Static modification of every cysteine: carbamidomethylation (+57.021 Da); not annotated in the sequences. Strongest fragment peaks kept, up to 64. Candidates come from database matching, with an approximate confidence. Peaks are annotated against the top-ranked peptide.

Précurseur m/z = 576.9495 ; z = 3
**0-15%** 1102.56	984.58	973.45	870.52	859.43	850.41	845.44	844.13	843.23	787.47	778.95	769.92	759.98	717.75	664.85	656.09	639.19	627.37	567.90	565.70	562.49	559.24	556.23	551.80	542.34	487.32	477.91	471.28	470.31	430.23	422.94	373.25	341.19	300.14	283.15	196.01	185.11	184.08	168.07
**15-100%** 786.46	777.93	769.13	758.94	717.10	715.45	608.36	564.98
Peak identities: a1 185.11 | b2 300.14 | y4 470.31 | y8^2+ 487.32 | y9^2+ 551.80 | y10^2+ 608.36 | b5 627.37 | y11^2+ 664.85 | y12^2+ 715.45 | y13^2+ 758.94 | y7 859.43 | b7 870.52 | y8 973.45 | y9 1102.56
Ranked matches:
  [Delta:H(2)C(2)]-WSTIIENNFQEGHK | likely
Observed mass: 1727.827 Da

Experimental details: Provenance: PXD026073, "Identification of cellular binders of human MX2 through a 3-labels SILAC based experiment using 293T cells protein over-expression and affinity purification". Taxonomy: Homo sapiens. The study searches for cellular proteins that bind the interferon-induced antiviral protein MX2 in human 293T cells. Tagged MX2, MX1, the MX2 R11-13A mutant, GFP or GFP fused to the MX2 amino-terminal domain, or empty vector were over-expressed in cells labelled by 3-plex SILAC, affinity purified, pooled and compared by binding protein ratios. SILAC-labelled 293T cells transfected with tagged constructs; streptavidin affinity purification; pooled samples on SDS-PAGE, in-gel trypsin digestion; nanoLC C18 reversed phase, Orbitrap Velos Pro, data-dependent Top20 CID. Sample conditions: strain: 293T; material: cell lysate; extract: streptavidin affinity purification. Protein cleavage by trypsin. Measurements were performed with LTQ Orbitrap Velos as the instrument. Fragment masses are of low resolution, good to about 0.5 m/z.